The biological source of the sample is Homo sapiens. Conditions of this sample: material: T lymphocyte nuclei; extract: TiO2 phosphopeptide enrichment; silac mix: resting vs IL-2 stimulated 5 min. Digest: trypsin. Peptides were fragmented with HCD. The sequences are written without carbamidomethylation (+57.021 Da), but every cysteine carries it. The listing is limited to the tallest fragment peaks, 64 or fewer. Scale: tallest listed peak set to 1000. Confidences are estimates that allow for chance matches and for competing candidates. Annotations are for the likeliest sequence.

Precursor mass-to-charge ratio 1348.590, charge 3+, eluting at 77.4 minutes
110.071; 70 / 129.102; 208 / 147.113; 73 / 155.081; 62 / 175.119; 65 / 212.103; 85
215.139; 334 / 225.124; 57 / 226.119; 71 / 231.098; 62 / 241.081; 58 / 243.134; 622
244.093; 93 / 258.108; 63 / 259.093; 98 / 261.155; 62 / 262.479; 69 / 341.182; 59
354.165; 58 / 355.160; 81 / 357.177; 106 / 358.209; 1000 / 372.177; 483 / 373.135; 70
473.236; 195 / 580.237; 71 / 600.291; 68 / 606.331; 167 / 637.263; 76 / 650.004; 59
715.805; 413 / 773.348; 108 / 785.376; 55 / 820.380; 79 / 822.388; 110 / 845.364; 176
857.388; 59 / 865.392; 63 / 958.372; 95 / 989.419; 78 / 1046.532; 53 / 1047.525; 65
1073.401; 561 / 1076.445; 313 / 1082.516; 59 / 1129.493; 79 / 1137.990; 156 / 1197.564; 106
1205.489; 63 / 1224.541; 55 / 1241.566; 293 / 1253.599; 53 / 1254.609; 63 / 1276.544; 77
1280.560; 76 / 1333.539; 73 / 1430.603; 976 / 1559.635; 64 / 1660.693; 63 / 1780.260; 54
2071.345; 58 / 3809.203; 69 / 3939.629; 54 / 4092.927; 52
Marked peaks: y1 = 147.11; y2 = 261.16; y3 = 358.21; y4 = 473.24; y7 = 773.35; y9 = 989.42; y10 = 1076.45; y11 = 1205.49; y12 = 1276.54; y13 = 1333.54; y14 = 1430.60; y14++ = 715.81; y15 = 1559.64; y16 = 1660.69; y21++ = 1137.99; y24++ = 1280.56; y33++ = 1780.26; b2 = 243.13; b3 = 372.18; b5 = 600.29; b7 = 857.39; y1-H2O = 129.10; y3-NH3 = 341.18; b2-H2O = 225.12; b3-H2O = 354.17; b11-H2O = 1224.54; a2 = 215.14; internal PG = 155.08; internal PN = 212.10; internal PGA = 226.12; internal TE = 231.10; internal EE-H2O = 241.08; internal DQ = 244.09; internal QE = 258.11; internal EE = 259.09; internal EPGA = 355.16; internal LDQ = 357.18; internal DQE = 373.14
Peptide candidates: {"IEELDQENEAALEN(+0.98)GIKNEENTEPGAESSENADDPNK": "95%"}
Chemical formula: C163H255N45O75; Calculated monoisotopic mass: 4042.7523 Da; Share of listed intensity explained: 71%; Backbone bonds with an ion: 20 of 36; Protein match: Matrin-3 (MATR3, P43243); Position in protein: 720-756; Order not shown by the fragments: I1-E2, Q6-E7, N8-E13, N14-I16, K17-N21, S29-E30, N31-D33